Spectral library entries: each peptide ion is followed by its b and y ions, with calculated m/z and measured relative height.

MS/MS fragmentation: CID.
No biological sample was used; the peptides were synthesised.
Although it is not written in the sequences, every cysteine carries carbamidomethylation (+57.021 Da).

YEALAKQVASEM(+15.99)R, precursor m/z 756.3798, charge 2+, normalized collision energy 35
293.113 23 [b2]
322.154 20 [y2]
354.671 1 [y6^2]
364.150 43 [b3]
402.716 1 [b7^2]
451.197 7 [y3]
452.250 2 [b8^2]
477.234 14 [b4]
482.748 9 [y8^2]
518.266 12 [y9^2]
531.285 2 [b10^2]
538.229 35 [y4]
548.271 24 [b5]
574.808 24 [y10^2]
595.806 1 [b11^2]
609.266 58 [y5]
610.327 91 [y11^2]
674.848 5 [y12^2]
676.366 13 [b6]
708.334 50 [y6]
804.425 27 [b7]
836.393 100 [y7]
903.493 25 [b8]
964.488 77 [y8]
974.531 21 [b9]
1035.525 58 [y9]
1061.563 7 [b10]
1148.609 10 [y10]
1190.605 33 [b11]
1219.646 6 [y11]
1337.641 3 [b12]
1348.689 1 [y12]

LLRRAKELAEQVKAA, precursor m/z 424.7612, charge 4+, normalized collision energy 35
145.097 1 [y3^2]
161.092 6 [y2]
194.631 2 [y4^2]
204.143 1 [b5^3]
227.175 1 [b2]
258.661 7 [y5^2]
270.192 3 [b4^2]
289.187 28 [y3]
305.711 4 [b5^2]
323.182 3 [y6^2]
327.550 9 [b8^3]
351.229 35 [b9^3]
358.701 2 [y7^2]
369.758 8 [b6^2]
386.556 4 [y11^3]
388.255 88 [y4]
394.244 100 [b10^3]
415.243 2 [y8^2]
434.280 11 [b7^2]
436.930 66 [b11^3]
438.589 1 [y12^3]
469.953 20 [b12^3]
490.822 54 [b8^2]
512.651 34 [b13^3]
516.314 49 [y5]
536.330 19 [b14^3]
539.378 4 [b4]
543.811 2 [y10^2]
579.330 3 [y11^2]
590.862 58 [b10^2]
610.415 19 [b5]
645.357 15 [y6]
654.891 21 [b11^2]
657.380 1 [y12^2]
704.425 17 [b12^2]
716.394 1 [y7]
735.431 2 [y13^2]
738.510 1 [b6]
768.473 1 [b13^2]
829.478 1 [y8]
867.552 1 [b7]
980.636 1 [b8]

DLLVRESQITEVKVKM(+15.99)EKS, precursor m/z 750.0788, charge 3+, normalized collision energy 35
229.118 9 [b2]
234.145 5 [y2]
299.190 2 [b5^2]
342.202 19 [b3]
363.187 8 [y3]
369.197 7 [y6^2]
407.227 2 [b7^2]
433.244 11 [y7^2]
441.271 12 [b4]
471.256 16 [b8^2]
482.778 31 [y8^2]
510.223 19 [y4]
547.300 11 [y9^2]
578.322 28 [b10^2]
597.372 27 [b5]
638.318 37 [y5]
654.366 19 [y11^2]
692.378 40 [b12^2]
718.395 60 [y12^2]
726.414 44 [b6]
737.386 100 [y6]
756.425 3 [b13^2]
805.959 38 [b14^2]
813.446 21 [b7]
826.432 19 [y14^2]
865.481 47 [y7]
870.007 31 [b15^2]
904.483 13 [y15^2]
941.505 67 [b8]
943.524 32 [b16^2]
954.017 18 [y16^2]
964.550 36 [y8]
1008.046 56 [b17^2]
1010.559 22 [y17^2]
1054.589 45 [b9]
1072.093 19 [b18^2]
1093.592 15 [y9]
1155.637 14 [b10]
1194.640 18 [y10]
1284.679 41 [b11]
1307.724 4 [y11]
1383.748 39 [b12]
1435.782 1 [y12]
1511.843 1 [b13]
1610.911 1 [b14]

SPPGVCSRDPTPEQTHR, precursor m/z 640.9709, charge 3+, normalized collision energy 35
185.092 1 [b2]
271.146 1 [y4^2]
282.145 1 [b3]
312.178 1 [y2]
335.667 1 [y5^2]
339.166 1 [b4]
384.193 9 [y6^2]
413.226 1 [y3]
421.203 1 [b8^2]
438.235 3 [b5]
478.716 3 [b9^2]
483.244 7 [y8^2]
527.243 1 [b10^2]
541.284 2 [y4]
577.767 8 [b11^2]
598.265 1 [b6]
618.808 2 [y10^2]
626.293 2 [b12^2]
662.324 2 [y11^2]
670.327 1 [y5]
685.297 1 [b7]
690.814 1 [b13^2]
742.339 9 [y12^2]
754.844 1 [b14^2]
767.379 8 [y6]
791.873 3 [y13^2]
805.367 1 [b15^2]
820.384 11 [y14^2]
841.398 1 [b8]
868.910 100 [y15^2]
873.897 1 [b16^2]
917.437 1 [y16^2]
956.425 7 [b9]
965.480 4 [y8]
1053.478 1 [b10]
1080.507 1 [y9]
1154.526 2 [b11]
1236.608 1 [y10]
1251.579 1 [b12]

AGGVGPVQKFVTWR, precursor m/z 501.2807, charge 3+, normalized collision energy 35
175.119 1 [y1]
181.103 1 [y2^2]
186.087 4 [b3]
231.627 1 [y3^2]
281.161 1 [y4^2]
285.156 9 [b4]
342.177 3 [b5]
354.695 1 [y5^2]
361.198 1 [y2]
397.730 1 [b9^2]
418.742 3 [y6^2]
439.230 2 [b6]
462.246 8 [y3]
471.264 4 [b10^2]
520.798 5 [b11^2]
532.306 1 [y8^2]
538.298 1 [b7]
561.314 4 [y4]
580.832 15 [y9^2]
609.343 100 [y10^2]
658.877 9 [y11^2]
666.357 2 [b8]
687.388 34 [y12^2]
708.383 2 [y5]
715.899 19 [y13^2]
794.452 1 [b9]
836.478 1 [y6]
941.520 1 [b10]
964.536 1 [y7]
1040.589 1 [b11]

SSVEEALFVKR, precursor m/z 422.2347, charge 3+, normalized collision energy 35
152.111 1 [y2^2]
175.071 15 [b2]
175.119 15 [y1]
201.645 1 [y3^2]
274.140 2 [b3]
275.179 4 [y4^2]
303.214 1 [y2]
331.721 3 [y5^2]
367.240 6 [y6^2]
402.282 2 [y3]
403.182 3 [b4]
431.761 7 [y7^2]
496.282 54 [y8^2]
532.225 1 [b5]
545.793 100 [b10^2]
545.816 100 [y9^2]
549.351 2 [y4]
589.332 14 [y10^2]
603.262 1 [b6]
662.435 1 [y5]
716.346 1 [b7]
733.472 1 [y6]
862.515 1 [y7]
863.415 1 [b8]
962.483 1 [b9]
991.557 1 [y8]

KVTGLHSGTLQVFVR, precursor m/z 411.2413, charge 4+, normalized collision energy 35
165.113 1 [b3^2]
175.119 5 [y1]
211.132 11 [y3^2]
212.799 1 [b6^3]
228.171 1 [b2]
250.166 1 [b5^2]
260.666 11 [y4^2]
260.817 11 [b8^3]
274.187 13 [y2]
294.500 2 [b9^3]
318.695 2 [b6^2]
324.695 5 [y5^2]
329.218 1 [b3]
332.194 2 [b10^3]
362.211 1 [b7^2]
374.880 100 [b11^3]
381.237 1 [y6^2]
381.880 2 [y10^3]
419.575 1 [y11^3]
421.256 62 [y3]
431.761 1 [y7^2]
438.582 1 [y12^3]
441.246 15 [b9^2]
460.272 1 [y8^2]
472.265 3 [y13^3]
497.788 76 [b10^2]
503.788 2 [y9^2]
520.324 62 [y4]
561.817 65 [b11^2]
611.351 24 [b12^2]
636.383 1 [b6]
648.383 2 [y5]
657.370 1 [y12^2]
684.885 1 [b13^2]
723.415 1 [b7]
734.420 1 [b14^2]
761.467 1 [y6]
881.484 1 [b9]
994.568 1 [b10]

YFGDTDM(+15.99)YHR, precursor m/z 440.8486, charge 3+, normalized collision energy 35
175.119 1 [y1]
238.124 1 [y3^2]
311.139 14 [b2]
312.178 4 [y2]
368.160 1 [b3]
369.155 1 [y5^2]
419.679 10 [y6^2]
475.241 1 [y3]
477.193 2 [y7^2]
483.187 1 [b4]
505.703 100 [y8^2]
573.714 1 [b9^2]
579.238 21 [y9^2]
584.235 1 [b5]
622.277 1 [y4]
699.262 2 [b6]
737.304 1 [y5]
838.351 1 [y6]
846.297 1 [b7]
953.378 1 [y7]
1010.400 1 [y8]

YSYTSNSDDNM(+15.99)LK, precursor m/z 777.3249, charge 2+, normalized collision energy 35
251.103 6 [b2]
260.197 4 [y2]
376.168 2 [y6^2]
407.232 3 [y3]
414.166 6 [b3]
515.214 16 [b4]
520.222 3 [y9^2]
521.275 20 [y4]
570.745 5 [y10^2]
602.246 7 [b5]
636.302 19 [y5]
652.277 38 [y11^2]
695.793 10 [y12^2]
716.289 9 [b6]
751.329 48 [y6]
803.321 2 [b7]
838.361 54 [y7]
918.348 8 [b8]
952.404 52 [y8]
1033.375 13 [b9]
1039.436 100 [y9]
1140.484 74 [y10]
1147.417 3 [b10]
1294.453 5 [b11]
1303.547 13 [y11]
1390.579 7 [y12]
1407.537 7 [b12]

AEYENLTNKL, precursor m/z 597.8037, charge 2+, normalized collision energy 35
201.087 32 [b2]
260.197 17 [y2]
364.150 20 [b3]
374.240 29 [y3]
416.232 1 [y7^2]
475.287 78 [y4]
493.193 39 [b4]
497.764 94 [y8^2]
532.256 100 [b9^2]
562.285 6 [y9^2]
588.372 54 [y5]
607.236 15 [b5]
702.414 66 [y6]
720.320 79 [b6]
821.368 23 [b7]
831.457 37 [y7]
935.411 24 [b8]
994.520 92 [y8]
1063.505 33 [b9]
1123.563 1 [y9]